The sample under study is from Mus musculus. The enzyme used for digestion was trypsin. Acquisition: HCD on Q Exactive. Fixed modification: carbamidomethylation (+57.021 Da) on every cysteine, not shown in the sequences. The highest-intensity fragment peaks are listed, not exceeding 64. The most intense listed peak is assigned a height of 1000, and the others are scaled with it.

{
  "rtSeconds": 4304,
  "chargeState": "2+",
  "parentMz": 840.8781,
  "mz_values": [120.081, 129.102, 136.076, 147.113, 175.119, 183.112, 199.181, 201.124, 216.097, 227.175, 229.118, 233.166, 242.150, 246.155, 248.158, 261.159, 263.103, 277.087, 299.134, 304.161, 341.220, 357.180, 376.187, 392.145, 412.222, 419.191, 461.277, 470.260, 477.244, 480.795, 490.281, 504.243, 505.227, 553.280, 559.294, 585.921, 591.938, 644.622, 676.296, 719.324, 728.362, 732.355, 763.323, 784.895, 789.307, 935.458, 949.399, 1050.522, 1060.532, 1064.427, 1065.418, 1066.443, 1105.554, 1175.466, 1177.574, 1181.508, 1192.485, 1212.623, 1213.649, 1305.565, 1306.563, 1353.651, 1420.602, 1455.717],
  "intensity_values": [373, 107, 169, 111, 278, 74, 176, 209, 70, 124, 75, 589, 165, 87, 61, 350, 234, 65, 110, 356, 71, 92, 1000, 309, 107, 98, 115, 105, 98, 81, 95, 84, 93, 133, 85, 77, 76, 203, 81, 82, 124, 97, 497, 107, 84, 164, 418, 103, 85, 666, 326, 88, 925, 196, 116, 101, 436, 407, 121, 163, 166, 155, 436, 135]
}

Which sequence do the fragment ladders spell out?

The 2+ precursor at m/z 840.8781 corresponds to a neutral mass of 1679.742 Da.

y ions, from the C-terminus, starting at water plus a proton (19.018):
y1 175.119: +156.101 = R
y2 304.161: +129.042 = E
y3 419.191: +115.030 = D
y5 676.296: +257.105 = a gap consistent with A + W, or E + Q
y6 763.323: +87.027 = S
y7 949.399: +186.076 = W
y8 1064.427: +115.028 = D
y9 1192.485: +128.058 = Q
y10 1305.565: +113.080 = L/I
y11 1420.602: +115.037 = D
The last y ion falls 260.15 short of MH+, which corresponds to a gap consistent with F + L/I

b series | from N-terminus | start H+ (1.007):
b2 261.159: +260.152 = a gap consistent with F + L/I
b3 376.187: +115.028 = D
b(n) 732.355: +356.168 = unidentified residues

Together the steps give (260.152 Da)DLQDWS(257.105 Da)DER, with each open stretch written as its mass. Each L may be isoleucine.

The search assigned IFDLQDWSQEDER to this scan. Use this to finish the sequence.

Gap 260.152 -> IF (260.152)
Gap 257.105 -> QE (257.101)
Whole peptide: calculated 1679.743 Da, measured 1679.742.

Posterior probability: 99%
Annotation:
175.119  y1
304.161  y2
419.191  y3
676.296  y5
763.323  y6
949.399  y7
1064.427  y8
1192.485  y9
1305.565  y10
1420.602  y11
261.159  b2
376.187  b3
732.355  b6
1175.466  y9-NH3
233.166  a2
201.124  internal DL-CO
216.097  internal SQ
229.118  internal DL
242.150  internal LQ
263.103  internal FD
504.243  internal FDLQ
120.081  immonium F
1306.563  y10 isotope